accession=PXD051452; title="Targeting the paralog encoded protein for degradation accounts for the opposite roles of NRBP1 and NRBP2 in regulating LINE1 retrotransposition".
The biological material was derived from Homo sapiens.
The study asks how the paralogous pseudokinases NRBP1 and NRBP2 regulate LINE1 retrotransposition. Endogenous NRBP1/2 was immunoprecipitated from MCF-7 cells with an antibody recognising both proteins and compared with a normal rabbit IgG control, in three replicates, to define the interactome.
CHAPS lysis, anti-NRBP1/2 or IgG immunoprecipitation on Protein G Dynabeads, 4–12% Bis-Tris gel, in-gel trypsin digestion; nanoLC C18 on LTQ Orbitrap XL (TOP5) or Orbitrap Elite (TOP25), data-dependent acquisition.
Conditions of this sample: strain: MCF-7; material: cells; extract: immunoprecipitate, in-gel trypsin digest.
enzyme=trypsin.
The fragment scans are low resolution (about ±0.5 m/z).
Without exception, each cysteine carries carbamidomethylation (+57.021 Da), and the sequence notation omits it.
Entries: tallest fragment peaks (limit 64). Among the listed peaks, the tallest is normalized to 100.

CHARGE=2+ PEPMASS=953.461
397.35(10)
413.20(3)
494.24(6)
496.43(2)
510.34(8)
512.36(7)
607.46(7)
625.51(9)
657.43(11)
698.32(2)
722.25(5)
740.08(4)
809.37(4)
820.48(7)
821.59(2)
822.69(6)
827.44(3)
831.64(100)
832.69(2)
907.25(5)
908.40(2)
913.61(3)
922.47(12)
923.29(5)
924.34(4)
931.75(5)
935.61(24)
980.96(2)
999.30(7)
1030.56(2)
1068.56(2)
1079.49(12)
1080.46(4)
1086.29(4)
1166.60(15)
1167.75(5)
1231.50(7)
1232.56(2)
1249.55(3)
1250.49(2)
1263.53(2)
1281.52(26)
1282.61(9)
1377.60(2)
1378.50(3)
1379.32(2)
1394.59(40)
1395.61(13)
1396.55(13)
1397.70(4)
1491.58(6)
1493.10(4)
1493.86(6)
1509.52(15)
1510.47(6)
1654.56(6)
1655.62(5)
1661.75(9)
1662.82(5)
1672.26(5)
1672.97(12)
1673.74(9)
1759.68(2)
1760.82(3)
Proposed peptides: unidentified
Precursor neutral mass: 1904.907 Da